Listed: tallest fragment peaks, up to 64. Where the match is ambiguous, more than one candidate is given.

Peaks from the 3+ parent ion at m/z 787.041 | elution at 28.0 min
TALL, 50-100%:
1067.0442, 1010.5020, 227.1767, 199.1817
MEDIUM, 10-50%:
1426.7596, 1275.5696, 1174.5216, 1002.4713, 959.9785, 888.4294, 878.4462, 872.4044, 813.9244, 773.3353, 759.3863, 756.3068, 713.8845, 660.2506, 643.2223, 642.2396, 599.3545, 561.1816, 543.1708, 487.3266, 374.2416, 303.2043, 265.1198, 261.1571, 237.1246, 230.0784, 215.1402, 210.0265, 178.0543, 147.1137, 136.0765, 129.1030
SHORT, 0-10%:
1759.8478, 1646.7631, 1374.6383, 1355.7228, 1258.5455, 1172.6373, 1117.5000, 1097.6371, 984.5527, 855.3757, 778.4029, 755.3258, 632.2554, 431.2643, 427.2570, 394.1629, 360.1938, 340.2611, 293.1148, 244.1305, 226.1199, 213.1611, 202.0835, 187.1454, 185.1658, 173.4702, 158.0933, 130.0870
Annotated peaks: y1-H2O 129.10; y1-NH3 130.09; y1 147.11; a2 202.08; b2 230.08; y3 303.20; DVIV internal 427.26; y4 431.26; b5-H2O 543.17; b5 561.18; y6 599.35; a6 632.26; b6-H2O 642.24; b6 660.25; b7-H2O 755.33; y7 759.39; b7 773.34; b8 872.40; y8 888.43; y9 1002.47; y10 1117.50; y11 1174.52; y12-NH3 1258.55; y12 1275.57; y13 1374.64
Candidates, best first:
  [Carbamidomethyl]-GDSEDVIVLVTGDNEC[Carbamidomethyl]PAQGVK (confidence 30%)
  GD[Carbamidomethyl]SEDVIVLVTGDNEC[Carbamidomethyl]PAQGVK (confidence 25%)
Measured neutral mass: 2358.101 Da

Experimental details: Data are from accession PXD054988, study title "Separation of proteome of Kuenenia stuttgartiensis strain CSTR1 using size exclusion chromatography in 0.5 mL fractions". In terms of species, the sample is from Candidatus Kuenenia stuttgartensis. French press lysis, SEC (Superdex 200, 100 mM ammonium bicarbonate), GAPDH internal standard, DTT/IAA, trypsin digestion, C18 desalting, nano-LC-MS/MS on Orbitrap Fusion, 60 min gradient. Sample conditions: run type: fraction series; strain: CSTR1; material: cell extract; extract: size exclusion fraction F3 (0.5 mL); fraction: F3. Digestion of the proteins employed trypsin. The instrument was Orbitrap Fusion, and the fragmentation method was HCD.